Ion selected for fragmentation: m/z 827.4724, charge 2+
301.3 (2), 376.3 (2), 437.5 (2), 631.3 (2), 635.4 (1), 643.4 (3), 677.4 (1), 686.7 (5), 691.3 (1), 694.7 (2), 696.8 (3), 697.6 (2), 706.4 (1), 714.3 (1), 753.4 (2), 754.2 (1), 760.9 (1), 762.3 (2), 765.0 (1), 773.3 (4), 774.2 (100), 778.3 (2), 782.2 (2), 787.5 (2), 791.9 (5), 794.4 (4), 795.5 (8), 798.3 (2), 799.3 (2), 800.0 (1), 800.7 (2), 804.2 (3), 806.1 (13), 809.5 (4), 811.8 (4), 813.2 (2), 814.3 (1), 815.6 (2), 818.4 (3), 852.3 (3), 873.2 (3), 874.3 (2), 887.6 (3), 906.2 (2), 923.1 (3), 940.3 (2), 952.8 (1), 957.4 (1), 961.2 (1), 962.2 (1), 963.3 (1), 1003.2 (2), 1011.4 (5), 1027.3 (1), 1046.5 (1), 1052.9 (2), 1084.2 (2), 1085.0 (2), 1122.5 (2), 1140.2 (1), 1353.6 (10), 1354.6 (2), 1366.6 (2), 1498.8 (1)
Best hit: (tmt)-APSSAPTVSLPELR (90%)
Modified residues: a TMT 6/10/11-plex tag on the N-terminus | Explained intensity: 13% | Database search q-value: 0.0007 | From protein: Isoform 4 of Thiosulfate:glutathione sulfurtransferase (TSTD1, Q8NFU3-4) | Stretches of unproven order: P2-A5, P6-V8, S9-R14
Peak identities:
m/z 301.3: b1
m/z 643.4: b5
m/z 795.5: y7-18
m/z 818.4: precursor-18(2+)
m/z 940.3: b8
m/z 1011.4: y9
m/z 1353.6: y13
m/z 1354.6: y13 iso1

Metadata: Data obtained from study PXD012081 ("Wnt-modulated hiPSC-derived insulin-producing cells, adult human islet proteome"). The sample under study is from Homo sapiens. Experimental condition: run type: fraction series; material: hiPSC-derived pancreatic endocrine cells and adult pancreatic islets (mixed in TMT pool); extract: basic pH reversed-phase peptide fraction. The protease here was trypsin. Instrument used: Orbitrap Fusion. Fragmentation used: CID. Low-resolution MS/MS; allow 0.5 m/z on fragment masses.